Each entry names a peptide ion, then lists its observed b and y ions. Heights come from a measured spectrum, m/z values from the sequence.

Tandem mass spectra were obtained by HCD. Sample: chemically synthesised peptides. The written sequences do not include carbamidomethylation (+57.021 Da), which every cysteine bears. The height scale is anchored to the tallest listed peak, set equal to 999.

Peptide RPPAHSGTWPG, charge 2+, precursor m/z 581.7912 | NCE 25
#1 173.092 = 999 y2
#2 352.185 = 10 b7^2
#3 359.171 = 105 y3
#4 402.709 = 121 b8^2
#5 495.749 = 376 b9^2
#6 544.275 = 30 b10^2
#7 559.310 = 67 b5
#8 646.342 = 32 b6
#9 703.363 = 24 b7
#10 804.411 = 188 b8
#11 990.490 = 815 b9
#12 1006.474 = 18 y10

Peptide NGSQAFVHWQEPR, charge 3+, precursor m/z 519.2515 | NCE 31
#1 172.072 = 367 b2
#2 175.119 = 113 y1
#3 259.104 = 86 b3
#4 272.172 = 999 y2
#5 358.180 = 32 y5^2
#6 401.214 = 137 y3
#7 426.709 = 621 y6^2
#8 476.243 = 310 y7^2
#9 529.273 = 423 y4
#10 549.778 = 383 y8^2
#11 585.296 = 630 y9^2
#12 649.325 = 241 y10^2
#13 692.841 = 213 y11^2
#14 715.352 = 817 y5
#15 721.352 = 281 y12^2
#16 852.411 = 576 y6
#17 951.480 = 224 y7
#18 1027.474 = 16 b9
#19 1098.548 = 114 y8
#20 1169.585 = 73 y9

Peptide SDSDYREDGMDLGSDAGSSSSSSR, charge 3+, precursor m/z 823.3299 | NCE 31
#1 203.066 = 191 b2
#2 262.151 = 43 y2
#3 290.098 = 37 b3
#4 436.215 = 95 y4
#5 523.247 = 185 y5
#6 610.279 = 312 y6
#7 636.228 = 176 b11^2
#8 692.770 = 54 b12^2
#9 697.311 = 277 y7
#10 721.280 = 53 b13^2
#11 724.290 = 60 b6
#12 754.333 = 999 y8
#13 825.370 = 507 y9
#14 940.397 = 338 y10
#15 968.359 = 68 b8
#16 1025.381 = 71 b9
#17 1027.429 = 217 y11
#18 1084.450 = 518 y12
#19 1156.421 = 203 b10
#20 1197.534 = 77 y13
#21 1271.448 = 567 b11
#22 1384.532 = 135 b12